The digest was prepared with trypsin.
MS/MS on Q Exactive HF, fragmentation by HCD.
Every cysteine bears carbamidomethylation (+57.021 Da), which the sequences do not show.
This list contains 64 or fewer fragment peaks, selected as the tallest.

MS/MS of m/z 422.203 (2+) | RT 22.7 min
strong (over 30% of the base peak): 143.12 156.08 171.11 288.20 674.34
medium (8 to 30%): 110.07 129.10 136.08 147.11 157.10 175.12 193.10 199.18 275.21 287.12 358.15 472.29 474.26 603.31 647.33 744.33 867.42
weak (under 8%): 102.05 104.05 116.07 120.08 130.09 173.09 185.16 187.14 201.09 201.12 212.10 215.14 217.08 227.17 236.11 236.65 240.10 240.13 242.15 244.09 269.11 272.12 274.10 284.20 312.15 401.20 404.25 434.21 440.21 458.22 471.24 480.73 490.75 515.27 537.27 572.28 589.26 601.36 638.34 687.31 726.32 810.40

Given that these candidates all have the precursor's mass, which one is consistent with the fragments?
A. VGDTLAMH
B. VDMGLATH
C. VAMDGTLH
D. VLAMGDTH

It is A, VGDTLAMH. Matched b and y ions: 9 for A, 2 for B, 3 for C and 3 for D.

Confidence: almost certain
Assignments:
156.08 y1
129.10 a2
744.33 y7
287.12 y2
157.10 b2
358.15 y3
110.07 immonium H
572.28 y5
104.05 immonium M
687.31 y6
471.24 y4
401.20 internal DTLA
272.12 b3
274.10 internal GDT
726.32 y7-H2O
269.11 y2-H2O